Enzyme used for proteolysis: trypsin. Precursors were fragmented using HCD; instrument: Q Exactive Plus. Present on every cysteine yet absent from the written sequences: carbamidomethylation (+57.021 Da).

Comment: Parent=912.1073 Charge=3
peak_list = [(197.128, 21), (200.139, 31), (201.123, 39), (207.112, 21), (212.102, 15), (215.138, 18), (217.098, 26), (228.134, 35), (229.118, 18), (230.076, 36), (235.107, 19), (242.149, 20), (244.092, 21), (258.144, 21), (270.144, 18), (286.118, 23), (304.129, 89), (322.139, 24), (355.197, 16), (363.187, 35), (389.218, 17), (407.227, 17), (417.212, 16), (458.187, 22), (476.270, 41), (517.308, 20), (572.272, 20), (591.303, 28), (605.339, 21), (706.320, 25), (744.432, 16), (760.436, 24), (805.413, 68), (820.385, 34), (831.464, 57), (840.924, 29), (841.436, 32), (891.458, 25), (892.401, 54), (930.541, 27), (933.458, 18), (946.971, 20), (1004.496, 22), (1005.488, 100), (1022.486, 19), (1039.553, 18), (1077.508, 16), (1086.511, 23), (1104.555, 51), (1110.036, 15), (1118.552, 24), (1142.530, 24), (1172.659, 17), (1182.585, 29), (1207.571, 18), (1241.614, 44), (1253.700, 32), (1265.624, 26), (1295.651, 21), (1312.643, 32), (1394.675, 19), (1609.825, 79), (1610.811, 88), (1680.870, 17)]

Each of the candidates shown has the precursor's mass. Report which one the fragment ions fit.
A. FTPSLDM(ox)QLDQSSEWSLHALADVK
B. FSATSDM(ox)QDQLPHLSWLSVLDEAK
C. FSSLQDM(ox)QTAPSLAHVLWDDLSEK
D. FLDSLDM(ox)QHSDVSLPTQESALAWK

The answer is C.

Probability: 99%
Fragment matches:
- int SL, 201.123
- a(2)+, 207.112
- b(2)-H2O+, 217.098
- int DL, 229.118
- b(2)+, 235.107
- int LQ, 242.149
- int QD, 244.092
- y(2)-H2O+, 258.144
- int TAP, 270.144
- b(3)-H2O+, 304.129
- b(3)+, 322.139
- y(3)+, 363.187
- b(4)-H2O+, 417.212
- y(4)+, 476.270
- y(5)+, 591.303
- int PSLAHV, 605.339
- y(6)+, 706.320
- y(14)++, 805.413
- y(15)++, 840.924
- y(16)++, 891.458
- y(7)+, 892.401
- y(17)-NH3++, 946.971
- y(8)+, 1005.488
- y(19)-H2O++, 1077.508
- y(19)++, 1086.511
- y(9)+, 1104.555
- y(10)+, 1241.614
- y(11)+, 1312.643
- y(14)+, 1609.825
- y(15)+, 1680.870